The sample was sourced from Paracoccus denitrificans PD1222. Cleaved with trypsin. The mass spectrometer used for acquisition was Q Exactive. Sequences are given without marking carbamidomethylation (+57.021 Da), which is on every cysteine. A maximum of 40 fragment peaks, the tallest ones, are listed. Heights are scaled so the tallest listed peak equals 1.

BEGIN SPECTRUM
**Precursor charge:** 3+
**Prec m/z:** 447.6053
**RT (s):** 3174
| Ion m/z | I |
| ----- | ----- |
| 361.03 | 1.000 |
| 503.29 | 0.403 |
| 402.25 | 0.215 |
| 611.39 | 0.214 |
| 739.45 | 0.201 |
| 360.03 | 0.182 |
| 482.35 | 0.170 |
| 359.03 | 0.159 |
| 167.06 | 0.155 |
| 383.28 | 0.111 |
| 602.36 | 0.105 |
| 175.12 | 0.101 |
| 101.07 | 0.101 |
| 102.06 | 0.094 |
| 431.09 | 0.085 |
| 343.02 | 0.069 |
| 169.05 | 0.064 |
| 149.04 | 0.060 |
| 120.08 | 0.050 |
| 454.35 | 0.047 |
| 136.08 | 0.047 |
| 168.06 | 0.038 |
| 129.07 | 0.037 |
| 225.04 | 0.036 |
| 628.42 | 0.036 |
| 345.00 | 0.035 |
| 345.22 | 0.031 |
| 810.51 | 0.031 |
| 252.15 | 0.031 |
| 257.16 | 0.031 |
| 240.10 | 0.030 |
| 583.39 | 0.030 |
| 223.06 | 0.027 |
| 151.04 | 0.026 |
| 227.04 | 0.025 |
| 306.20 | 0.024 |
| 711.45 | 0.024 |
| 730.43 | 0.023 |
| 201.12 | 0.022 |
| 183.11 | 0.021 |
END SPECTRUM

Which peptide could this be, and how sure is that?
RLLVEQVTGAVR 0.99

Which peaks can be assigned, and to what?
175.12: y1, 345.22: y3, 402.25: y4, 503.29: y5, 252.15: y5^2, 602.36: y6, 730.43: y7, 383.28: b3, 482.35: b4, 611.39: b5, 306.20: b5^2, 739.45: b6, 257.16: y2-NH3, 454.35: a4, 583.39: a5, 711.45: a6, 101.07: immonium Q, 102.06: immonium E

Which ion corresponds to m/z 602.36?
The peak at m/z 602.36 comes from y6, that is, the last 6 residues (VTGAVR), charge 1+.

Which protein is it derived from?
Malonyl CoA-acyl carrier protein transacylase (Pden_1770, A1B2X3), residues 245 to 256.

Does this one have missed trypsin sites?
Count: 1. Location: after R1.